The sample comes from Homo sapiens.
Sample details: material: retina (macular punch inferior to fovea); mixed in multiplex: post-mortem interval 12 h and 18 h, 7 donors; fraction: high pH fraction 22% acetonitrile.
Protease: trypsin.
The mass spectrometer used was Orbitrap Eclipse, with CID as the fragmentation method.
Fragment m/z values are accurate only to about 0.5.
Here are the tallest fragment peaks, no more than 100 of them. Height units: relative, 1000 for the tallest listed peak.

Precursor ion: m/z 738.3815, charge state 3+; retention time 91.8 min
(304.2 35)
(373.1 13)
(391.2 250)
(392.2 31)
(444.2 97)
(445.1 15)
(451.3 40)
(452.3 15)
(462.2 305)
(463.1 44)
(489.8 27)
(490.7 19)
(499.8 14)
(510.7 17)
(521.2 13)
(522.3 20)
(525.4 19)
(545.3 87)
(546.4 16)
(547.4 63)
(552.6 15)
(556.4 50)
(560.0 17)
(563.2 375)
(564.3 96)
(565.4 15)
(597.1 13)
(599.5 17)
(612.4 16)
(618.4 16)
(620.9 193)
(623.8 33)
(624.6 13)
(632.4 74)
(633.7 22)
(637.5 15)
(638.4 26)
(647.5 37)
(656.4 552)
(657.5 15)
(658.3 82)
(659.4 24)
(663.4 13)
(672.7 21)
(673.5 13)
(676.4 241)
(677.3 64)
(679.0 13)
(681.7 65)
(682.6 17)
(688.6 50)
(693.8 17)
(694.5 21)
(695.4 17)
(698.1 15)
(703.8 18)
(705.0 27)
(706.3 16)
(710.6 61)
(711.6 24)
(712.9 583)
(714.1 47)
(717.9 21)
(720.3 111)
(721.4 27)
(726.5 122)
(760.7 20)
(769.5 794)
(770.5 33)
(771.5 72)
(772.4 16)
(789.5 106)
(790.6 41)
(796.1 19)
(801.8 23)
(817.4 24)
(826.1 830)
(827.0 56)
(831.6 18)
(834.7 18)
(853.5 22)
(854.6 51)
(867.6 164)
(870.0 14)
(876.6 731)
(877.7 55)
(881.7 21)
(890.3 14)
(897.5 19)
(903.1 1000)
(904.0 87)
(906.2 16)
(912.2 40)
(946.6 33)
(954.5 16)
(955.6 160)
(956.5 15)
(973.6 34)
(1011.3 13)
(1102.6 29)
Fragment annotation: 304.2 y2 +ER, 391.2 y3 +S, 462.2 y4 +A, 563.2 y5 +T, 676.4 y6 +L, 789.5 y7 +L, 973.6 y9 +AL, 1102.6 y10 +E, 620.9 b8++, 656.4 b9++ +A, 712.9 b10++ +L, 769.5 b11++ +L, 826.1 b12++ +L, 876.6 b13++ +T, 955.6 b15++ +AS, 444.2 y4-H2O, 545.3 y5-H2O, 658.3 y6-H2O, 771.5 y7-H2O, 867.6 b13-H2O++, 903.1 b14-H2O++, 392.2 y3 M+1, 445.1 y4-H2O M+1, 463.1 y4 M+1, 546.4 y5-H2O M+1, 564.3 y5 M+1, 659.4 y6-H2O M+1, 772.4 y7-H2O M+1, 790.6 y7 M+1
Hits:
1. [TMTpro]-TC[Carbamidomethyl]ESDTLEALLLTASER (confidence 0.99)
Calculated monoisotopic mass: 2212.1218 Da
Precursor error: +0.4 ppm
Explained intensity: 77%
Cleavages seen: 9 of 16
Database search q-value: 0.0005
Protein match: UDP-glucose:glycoprotein glucosyltransferase 1 (UGGT1, Q9NYU2)
Protein positions: 158-174
Taxon: Homo sapiens